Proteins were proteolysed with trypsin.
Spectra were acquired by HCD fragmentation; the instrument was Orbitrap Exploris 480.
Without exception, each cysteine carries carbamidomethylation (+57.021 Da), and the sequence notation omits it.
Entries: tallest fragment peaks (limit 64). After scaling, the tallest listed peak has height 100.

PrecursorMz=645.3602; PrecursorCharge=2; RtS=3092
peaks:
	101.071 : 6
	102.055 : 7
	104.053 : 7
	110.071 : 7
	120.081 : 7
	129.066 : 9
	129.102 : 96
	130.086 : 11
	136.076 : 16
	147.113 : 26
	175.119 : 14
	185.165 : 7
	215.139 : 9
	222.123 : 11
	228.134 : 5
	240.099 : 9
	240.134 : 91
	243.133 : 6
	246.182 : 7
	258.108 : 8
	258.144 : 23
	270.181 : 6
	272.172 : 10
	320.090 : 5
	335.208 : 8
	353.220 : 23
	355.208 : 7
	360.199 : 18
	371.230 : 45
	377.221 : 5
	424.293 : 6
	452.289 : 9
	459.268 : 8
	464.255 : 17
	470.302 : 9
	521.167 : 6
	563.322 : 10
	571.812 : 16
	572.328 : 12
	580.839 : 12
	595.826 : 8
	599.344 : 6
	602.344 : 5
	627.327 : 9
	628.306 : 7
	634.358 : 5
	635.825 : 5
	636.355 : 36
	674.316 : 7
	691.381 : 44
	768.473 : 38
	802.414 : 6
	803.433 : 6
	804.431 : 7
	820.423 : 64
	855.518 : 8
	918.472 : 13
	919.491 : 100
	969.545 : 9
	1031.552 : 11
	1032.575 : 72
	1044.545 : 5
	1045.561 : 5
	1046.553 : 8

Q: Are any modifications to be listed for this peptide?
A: No, none.

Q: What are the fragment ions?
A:
y1 +K	147.113
y2 +V	246.182
y3 +M	377.221
y4 +S	464.255
y5 +V	563.322
y6 +A	634.358
y7 +G	691.381
y8 +E	820.423
y9 +V	919.491
y10 +I	1032.575
y11^2 +K	580.839
b2 +EK	258.144
b3 +I	371.230
b4 +V	470.302
b5 +E	599.344
b10	1044.545
y1-H2O	129.102
y1-NH3	130.086
y3-NH3	360.199
y8-H2O	802.414
y11-NH3^2	572.328
b2-H2O	240.134
b3-H2O	353.220
b4-H2O	452.289
a1	102.055
prec-H2O^2	636.355
int GA-CO	101.071
int GA	129.066
int GAV	228.134
int EGA-H2O	240.099
int EGA	258.108
Imm-M	104.053

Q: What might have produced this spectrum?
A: EKIVEGAVSMVK
Assignment confidence: very high

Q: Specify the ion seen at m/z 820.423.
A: The ion observed at m/z 820.423 is y8. It represents the last 8 residues (EGAVSMVK), charge 1+.